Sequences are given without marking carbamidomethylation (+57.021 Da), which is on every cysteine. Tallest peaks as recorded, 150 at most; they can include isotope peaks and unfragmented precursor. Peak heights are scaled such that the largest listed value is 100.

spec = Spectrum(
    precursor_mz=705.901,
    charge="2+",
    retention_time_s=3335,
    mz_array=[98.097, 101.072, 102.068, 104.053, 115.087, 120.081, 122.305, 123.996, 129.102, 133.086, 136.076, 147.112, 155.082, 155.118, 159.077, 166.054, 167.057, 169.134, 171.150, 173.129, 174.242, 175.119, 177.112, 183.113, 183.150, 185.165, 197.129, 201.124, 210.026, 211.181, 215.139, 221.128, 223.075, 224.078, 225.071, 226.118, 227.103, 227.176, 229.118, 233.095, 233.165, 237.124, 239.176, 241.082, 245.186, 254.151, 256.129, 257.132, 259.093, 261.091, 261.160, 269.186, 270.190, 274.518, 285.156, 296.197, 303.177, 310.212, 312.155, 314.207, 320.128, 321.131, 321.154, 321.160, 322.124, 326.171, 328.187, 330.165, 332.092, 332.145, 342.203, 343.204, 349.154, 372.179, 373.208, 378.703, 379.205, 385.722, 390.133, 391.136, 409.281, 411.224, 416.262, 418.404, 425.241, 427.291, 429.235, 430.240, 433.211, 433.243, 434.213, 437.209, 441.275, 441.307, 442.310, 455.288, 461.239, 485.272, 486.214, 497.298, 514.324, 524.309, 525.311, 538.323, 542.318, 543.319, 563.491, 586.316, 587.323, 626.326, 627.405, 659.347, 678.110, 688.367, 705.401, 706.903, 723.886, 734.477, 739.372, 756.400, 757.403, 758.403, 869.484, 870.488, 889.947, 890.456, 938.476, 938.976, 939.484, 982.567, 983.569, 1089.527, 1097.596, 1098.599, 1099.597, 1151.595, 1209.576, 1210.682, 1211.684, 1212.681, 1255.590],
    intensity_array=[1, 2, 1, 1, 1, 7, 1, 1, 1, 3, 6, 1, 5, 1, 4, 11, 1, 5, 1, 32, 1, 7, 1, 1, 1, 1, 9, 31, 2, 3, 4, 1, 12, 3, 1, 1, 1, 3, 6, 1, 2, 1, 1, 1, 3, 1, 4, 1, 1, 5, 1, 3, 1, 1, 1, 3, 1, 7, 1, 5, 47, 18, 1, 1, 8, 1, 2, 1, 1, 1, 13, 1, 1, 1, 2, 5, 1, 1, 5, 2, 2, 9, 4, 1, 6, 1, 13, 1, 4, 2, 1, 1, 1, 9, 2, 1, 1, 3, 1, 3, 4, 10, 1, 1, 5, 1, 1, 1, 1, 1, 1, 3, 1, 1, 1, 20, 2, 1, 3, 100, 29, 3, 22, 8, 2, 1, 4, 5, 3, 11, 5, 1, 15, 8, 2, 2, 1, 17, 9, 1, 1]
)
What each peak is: immonium Q 101.072 | a2 173.129 | y1 175.119 | b2-H2O 183.113 | b2 201.124 | internal-PQ 226.118 | internal-LL 227.176 | internal-LD 229.118 | b3-H2O 296.197 | y2 303.177 | b3 314.207 | internal-VLD 328.187 | internal-LDL 342.203 | internal-LDL M+1 343.204 | y6++ 378.703 | y6++ M+1 379.205 | b4-H2O 411.224 | y3 416.262 | b4 429.235 | b4 M+1 430.240 | internal-LDLL 455.288 | a5 514.324 | b5-H2O 524.309 | b5-H2O M+1 525.311 | b5 542.318 | b5 M+1 543.319 | y5 659.347 | y6-NH3 739.372 | y6 756.400 | y6 M+1 757.403 | y6 M+2 758.403 | y7 869.484 | y7 M+1 870.488 | y8 982.567 | y8 M+1 983.569 | y9 1097.596 | y9 M+1 1098.599 | y9 M+2 1099.597 | y10 1210.682 | y10 M+1 1211.684 | y10 M+2 1212.681
Peptide: TVLDLLPQDLQR, 0.99
Elemental formula: C62H107N17O20 | Calculated monoisotopic mass: 1409.7878 Da | Explained intensity: 57% | Bond coverage: 9 of 11 | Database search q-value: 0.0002 | Protein match: Uncharacterized RNA pseudouridine synthase slr0361 (slr0361, Q55578) | Location: 87-98 | Protein's organism: Synechocystis sp. | Residues whose order the peaks leave open: T1-V2, Q8-D9

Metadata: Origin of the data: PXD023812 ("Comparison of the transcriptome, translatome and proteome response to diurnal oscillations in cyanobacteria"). Biological source: Synechocystis sp. PCC 6803 substr. GT-I. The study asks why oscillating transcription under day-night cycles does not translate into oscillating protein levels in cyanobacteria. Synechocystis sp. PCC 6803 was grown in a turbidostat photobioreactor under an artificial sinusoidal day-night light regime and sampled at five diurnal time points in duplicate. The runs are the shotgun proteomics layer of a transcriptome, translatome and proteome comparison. Sample details: strain: PCC 6803 substrain GT-I; material: cells; medium: BG-11; setting: turbidostat photobioreactor, artificial day-night light regime, 7% CO2. Digest: trypsin. Fragment spectra were generated by HCD and measured on Q Exactive HF.